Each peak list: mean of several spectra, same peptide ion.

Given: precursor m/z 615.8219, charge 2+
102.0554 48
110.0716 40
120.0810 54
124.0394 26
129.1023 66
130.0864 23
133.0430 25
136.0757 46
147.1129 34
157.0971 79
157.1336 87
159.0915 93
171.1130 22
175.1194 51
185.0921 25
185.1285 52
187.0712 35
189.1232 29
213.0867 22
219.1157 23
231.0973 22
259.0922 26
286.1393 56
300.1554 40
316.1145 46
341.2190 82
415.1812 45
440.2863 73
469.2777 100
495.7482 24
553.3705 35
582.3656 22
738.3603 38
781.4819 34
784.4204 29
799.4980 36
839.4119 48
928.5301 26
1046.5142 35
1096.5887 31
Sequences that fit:
  ALDFSDLPPQK	high, 99%
Calculated monoisotopic mass: 1229.6292 Da | Matched intensity: 31% | Bond coverage: 6 of 10 | Residues the ladder does not order: A1-L2, S5-D6, P8-Q10
Identified fragments: imm. F at 120.0810, y1-H2O at 129.1023, y1-NH3 at 130.0864, y1 at 147.1129, a2 at 157.1336, b2 at 185.1285, b3 at 300.1554, y4 at 469.2777, y5 at 582.3656, y7 at 784.4204, y9 at 1046.5142

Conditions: The sample analysed here came from Escherichia coli. Fragmentation used: HCD.